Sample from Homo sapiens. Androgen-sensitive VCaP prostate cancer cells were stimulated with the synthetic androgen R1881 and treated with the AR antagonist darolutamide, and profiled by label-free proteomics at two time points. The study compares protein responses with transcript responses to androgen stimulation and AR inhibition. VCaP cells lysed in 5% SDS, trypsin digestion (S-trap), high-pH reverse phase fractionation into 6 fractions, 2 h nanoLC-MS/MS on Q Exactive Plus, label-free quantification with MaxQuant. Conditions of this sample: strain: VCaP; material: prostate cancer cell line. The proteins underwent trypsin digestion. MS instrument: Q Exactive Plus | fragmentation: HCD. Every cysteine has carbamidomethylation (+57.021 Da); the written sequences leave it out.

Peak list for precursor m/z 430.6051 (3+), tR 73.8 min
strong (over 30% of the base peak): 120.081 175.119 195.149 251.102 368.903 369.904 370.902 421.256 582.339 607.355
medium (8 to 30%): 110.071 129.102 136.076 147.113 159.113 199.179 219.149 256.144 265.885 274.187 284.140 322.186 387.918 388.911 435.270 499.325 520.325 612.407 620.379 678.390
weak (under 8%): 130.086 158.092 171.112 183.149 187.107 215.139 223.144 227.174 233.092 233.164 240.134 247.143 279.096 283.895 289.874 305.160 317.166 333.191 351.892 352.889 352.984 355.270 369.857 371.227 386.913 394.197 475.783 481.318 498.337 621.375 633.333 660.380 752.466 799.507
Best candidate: KLLGSLASVFVR (confidence 0.99)
Theoretical neutral mass: 1288.7867 Da | Matched intensity: 26% | Bonds covered: 8 of 11 | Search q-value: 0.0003 | Protein: Histone deacetylase 4 (HDAC4, P56524) | Position in protein: 737-748 | Protein's organism: Homo sapiens | Measured neutral mass: 1288.793 Da
Assignments:
| m/z | ion |
|---|---|
| 175.119 | y1 |
| 274.187 | y2 |
| 421.256 | y3 |
| 520.325 | y4 |
| 607.355 | y5 |
| 678.390 | y6 |
| 355.270 | b3 |
| 499.325 | b5 |
| 612.407 | b6 |
| 158.092 | y1-NH3 |
| 660.380 | y6-H2O |
| 481.318 | b5-H2O |
| 752.466 | b8-H2O |
| 371.227 | int(LLGS) |
| 120.081 | F immonium |